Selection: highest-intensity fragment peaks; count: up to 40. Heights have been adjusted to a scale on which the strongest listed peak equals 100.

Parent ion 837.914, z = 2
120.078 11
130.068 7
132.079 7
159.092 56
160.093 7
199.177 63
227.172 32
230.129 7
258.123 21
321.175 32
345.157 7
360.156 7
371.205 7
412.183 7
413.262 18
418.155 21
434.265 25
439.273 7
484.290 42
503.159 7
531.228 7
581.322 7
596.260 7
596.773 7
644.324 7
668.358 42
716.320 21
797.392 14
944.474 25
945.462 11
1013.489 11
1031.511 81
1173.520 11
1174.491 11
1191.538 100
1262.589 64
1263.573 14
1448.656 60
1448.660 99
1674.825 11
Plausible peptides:
* LIWAC[Carbamidomethyl]SFESFLSSK (0.99)
Explained intensity: 79% | Bonds covered: 10 of 13 | Order taken from the database: S12-K14
Fragment matches:
ion	m/z
y3	321.18
y4	434.27
y5	581.32
y6	668.36
y7	797.39
y8	944.47
y9	1031.51
y10	1191.54
y10++	596.26
y11	1262.59
y12	1448.66
b2	227.17
b3	413.26
b4	484.29
b5	644.32
y9-H2O	1013.49
y10-H2O	1173.52
y10-NH3	1174.49
y12-NH3++	716.32
a2	199.18
p	1674.83
int WA-CO	230.13
int WA	258.12
int WAC[Carbamidomethyl]	418.16
Imm-W	159.09

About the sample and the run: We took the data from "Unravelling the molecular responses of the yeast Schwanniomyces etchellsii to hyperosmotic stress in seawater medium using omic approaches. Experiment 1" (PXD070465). Sample conditions: organism: Schwanniomyces etchellsii; strain: CECT 11406; material: yeast cells. The peptides result from digestion with trypsin. Note that the instrument was TripleTOF 6600+.